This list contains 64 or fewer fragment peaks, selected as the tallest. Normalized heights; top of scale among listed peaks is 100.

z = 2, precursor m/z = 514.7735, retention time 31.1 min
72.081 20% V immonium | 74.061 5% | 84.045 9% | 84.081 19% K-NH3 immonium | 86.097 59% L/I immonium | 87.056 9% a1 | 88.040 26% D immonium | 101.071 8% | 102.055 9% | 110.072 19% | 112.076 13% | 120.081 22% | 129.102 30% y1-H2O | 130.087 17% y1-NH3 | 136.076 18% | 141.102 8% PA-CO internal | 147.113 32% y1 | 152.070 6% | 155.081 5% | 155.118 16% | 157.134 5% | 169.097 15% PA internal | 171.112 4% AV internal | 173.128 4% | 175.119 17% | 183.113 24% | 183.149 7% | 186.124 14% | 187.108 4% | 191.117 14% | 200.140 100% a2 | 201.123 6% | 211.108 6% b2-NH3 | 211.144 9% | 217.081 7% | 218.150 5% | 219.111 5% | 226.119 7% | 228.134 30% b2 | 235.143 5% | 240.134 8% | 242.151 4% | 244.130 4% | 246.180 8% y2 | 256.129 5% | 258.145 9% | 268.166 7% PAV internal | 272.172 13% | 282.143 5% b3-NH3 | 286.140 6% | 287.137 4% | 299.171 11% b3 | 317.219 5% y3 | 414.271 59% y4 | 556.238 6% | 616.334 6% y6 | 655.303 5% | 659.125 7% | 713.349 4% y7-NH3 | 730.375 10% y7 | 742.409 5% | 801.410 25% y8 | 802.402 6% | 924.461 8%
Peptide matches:
1. NLANSDPAVK (prob. 99%)
Monoisotopic mass: 1027.5298 Da | Explained intensity: 59% | Bonds covered: 7 of 9 | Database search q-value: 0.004 | From protein: ATP synthase-coupling factor 6, mitochondrial (atp-4, O16517) | Taxon: Caenorhabditis elegans | Precursor neutral mass: 1027.532 Da | Cleavage: one end was not made by the enzyme

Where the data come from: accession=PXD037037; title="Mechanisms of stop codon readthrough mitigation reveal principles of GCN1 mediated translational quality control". The study's record names Caenorhabditis elegans and Homo sapiens. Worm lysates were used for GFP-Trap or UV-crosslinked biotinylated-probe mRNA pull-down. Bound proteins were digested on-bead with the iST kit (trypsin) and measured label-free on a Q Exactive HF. The digest was prepared with trypsin. Spectra were acquired by HCD fragmentation; the instrument was Q Exactive HF.